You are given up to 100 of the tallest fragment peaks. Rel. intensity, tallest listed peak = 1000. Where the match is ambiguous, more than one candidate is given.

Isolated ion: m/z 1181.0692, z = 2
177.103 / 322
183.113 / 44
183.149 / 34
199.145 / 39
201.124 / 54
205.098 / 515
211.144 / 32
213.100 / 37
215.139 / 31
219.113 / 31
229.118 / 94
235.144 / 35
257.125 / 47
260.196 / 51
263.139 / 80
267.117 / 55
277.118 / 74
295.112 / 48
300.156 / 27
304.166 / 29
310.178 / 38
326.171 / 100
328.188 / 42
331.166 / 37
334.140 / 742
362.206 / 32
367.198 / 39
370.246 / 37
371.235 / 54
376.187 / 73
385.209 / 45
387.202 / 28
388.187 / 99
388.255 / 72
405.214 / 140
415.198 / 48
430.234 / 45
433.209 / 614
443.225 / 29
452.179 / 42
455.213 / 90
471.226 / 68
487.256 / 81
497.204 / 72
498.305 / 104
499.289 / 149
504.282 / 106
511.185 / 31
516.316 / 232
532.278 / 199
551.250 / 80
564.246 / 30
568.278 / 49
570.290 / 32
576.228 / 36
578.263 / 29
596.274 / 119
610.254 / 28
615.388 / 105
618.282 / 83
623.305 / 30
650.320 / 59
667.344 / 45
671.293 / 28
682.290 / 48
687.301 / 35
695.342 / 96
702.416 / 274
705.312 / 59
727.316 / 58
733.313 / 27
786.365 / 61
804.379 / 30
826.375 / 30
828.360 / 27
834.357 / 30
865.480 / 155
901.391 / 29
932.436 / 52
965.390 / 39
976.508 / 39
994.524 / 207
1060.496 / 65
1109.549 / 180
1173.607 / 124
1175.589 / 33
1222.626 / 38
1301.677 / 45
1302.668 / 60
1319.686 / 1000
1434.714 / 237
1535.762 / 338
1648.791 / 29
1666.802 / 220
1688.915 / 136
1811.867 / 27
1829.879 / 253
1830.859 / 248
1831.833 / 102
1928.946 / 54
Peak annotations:
- 260.20: y_2
- 388.26: y_3
- 516.32: y_4
- 615.39: y_5
- 702.42: y_6
- 865.48: y_7
- 994.52: y_8
- 1109.55: y_9
- 1222.63: y_10
- 1319.69: y_11
- 1434.71: y_12
- 1535.76: y_13
- 1666.80: y_14
- 1829.88: y_15
- 1928.95: y_16
- 205.10: b_2
- 334.14: b_3
- 433.21: b_4
- 532.28: b_5
- 695.34: b_6
- 826.38: b_7
- 370.25: y_3-H2O
- 498.31: y_4-H2O
- 499.29: y_4-NH3
- 976.51: y_8-H2O
- 1301.68: y_11-H2O
- 1302.67: y_11-NH3
- 1648.79: y_14-H2O
- 1811.87: y_15-H2O
- 415.20: b_4-H2O
- 177.10: a_2
- 405.21: a_4
- 504.28: a_5
- 667.34: a_6
- 183.15: int PI-CO
- 199.15: int VV
- 201.12: int EV-CO
- 211.14: int PI
- 229.12: int EV
- 235.14: int VY-CO
- 257.13: int QQ
- 263.14: int VY
- 267.12: int YM-CO
- 277.12: int FE
- 295.11: int YM
- 310.18: int EVV-H2O
- 326.17: int DPI
- 328.19: int EVV
- 362.21: int VVY
- 376.19: int FEV
- 443.23: int SVQQ
- 455.21: int PIDE
- 511.19: int YMTD
- 618.28: int PIDEY
- 705.31: int PIDEYS
Hits:
1) GFEVVYMTDPIDEYSVQQLK, almost certain, 99%
Modified residues: none | Monoisotopic mass: 2360.1246 Da | Error: -0.3 ppm | Explained intensity: 76% | Source protein: Histidine kinase/HSP90-like ATPase domain-containing protein (DPMN_094843, A0A9D4L5F0) | Observed mass: 2360.124 Da

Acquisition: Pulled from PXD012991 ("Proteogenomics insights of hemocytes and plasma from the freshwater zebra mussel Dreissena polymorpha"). Species of origin: Dreissena polymorpha. Protein cleavage by trypsin. The spectra were recorded on Q Exactive.